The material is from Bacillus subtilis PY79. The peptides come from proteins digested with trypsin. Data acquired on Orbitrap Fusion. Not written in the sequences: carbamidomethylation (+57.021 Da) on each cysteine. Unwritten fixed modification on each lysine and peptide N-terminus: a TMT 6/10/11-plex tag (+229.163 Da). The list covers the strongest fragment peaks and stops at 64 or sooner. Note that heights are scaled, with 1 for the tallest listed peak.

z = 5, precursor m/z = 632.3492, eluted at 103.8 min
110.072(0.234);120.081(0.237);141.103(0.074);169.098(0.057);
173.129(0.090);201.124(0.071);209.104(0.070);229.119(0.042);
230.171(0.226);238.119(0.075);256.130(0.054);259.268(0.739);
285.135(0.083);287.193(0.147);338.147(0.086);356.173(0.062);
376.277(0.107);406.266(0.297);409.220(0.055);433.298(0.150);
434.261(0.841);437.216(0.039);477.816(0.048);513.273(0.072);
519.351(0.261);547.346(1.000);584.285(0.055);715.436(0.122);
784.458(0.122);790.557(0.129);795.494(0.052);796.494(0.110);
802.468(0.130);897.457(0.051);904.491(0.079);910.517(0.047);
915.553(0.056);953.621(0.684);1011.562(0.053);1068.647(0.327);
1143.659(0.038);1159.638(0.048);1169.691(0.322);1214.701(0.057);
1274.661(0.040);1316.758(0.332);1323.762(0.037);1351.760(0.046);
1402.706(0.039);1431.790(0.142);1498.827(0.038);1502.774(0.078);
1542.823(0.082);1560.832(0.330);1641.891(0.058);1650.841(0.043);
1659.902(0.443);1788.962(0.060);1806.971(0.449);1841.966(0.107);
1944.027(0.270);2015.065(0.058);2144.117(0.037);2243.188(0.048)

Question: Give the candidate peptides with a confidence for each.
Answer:
1. GFIPASLVEAHFVEDFTDYKGK (99%)

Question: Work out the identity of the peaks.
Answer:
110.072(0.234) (imm H);120.081(0.237) (imm F);141.103(0.074) (internal PA-28);169.098(0.057) (internal PA);
173.129(0.090) (internal SL-28);201.124(0.071) (internal SL);209.104(0.070) (internal AH);229.119(0.042) (internal VE);
230.171(0.226) (intact tag);238.119(0.075) (internal PAS-18);256.130(0.054) (internal PAS);259.268(0.739) (unassigned);
285.135(0.083) (internal HF);287.193(0.147) (b1);338.147(0.086) (internal EAH);356.173(0.062) (internal AHF);
376.277(0.107) (y1);406.266(0.297) (a2);409.220(0.055) (unassigned);433.298(0.150) (y2);
434.261(0.841) (b2);437.216(0.039) (internal VEAH);477.816(0.048) (unassigned);513.273(0.072) (unassigned);
519.351(0.261) (a3);547.346(1.000) (b3);584.285(0.055) (unassigned);715.436(0.122) (b5);
784.458(0.122) (b6-18);790.557(0.129) (y3);795.494(0.052) (unassigned);796.494(0.110) (unassigned);
802.468(0.130) (b6);897.457(0.051) (unassigned);904.491(0.079) (unassigned);910.517(0.047) (unassigned);
915.553(0.056) (b7);953.621(0.684) (y4);1011.562(0.053) (unassigned);1068.647(0.327) (y5);
1143.659(0.038) (b9);1159.638(0.048) (unassigned);1169.691(0.322) (y6);1214.701(0.057) (b10);
1274.661(0.040) (unassigned);1316.758(0.332) (y7);1323.762(0.037) (a11);1351.760(0.046) (b11);
1402.706(0.039) (unassigned);1431.790(0.142) (y8);1498.827(0.038) (b12);1502.774(0.078) (unassigned);
1542.823(0.082) (y9-18);1560.832(0.330) (y9);1641.891(0.058) (y10-18);1650.841(0.043) (unassigned);
1659.902(0.443) (y10);1788.962(0.060) (y11-18);1806.971(0.449) (y11);1841.966(0.107) (b15);
1944.027(0.270) (y12);2015.065(0.058) (y13);2144.117(0.037) (y14);2243.188(0.048) (y15)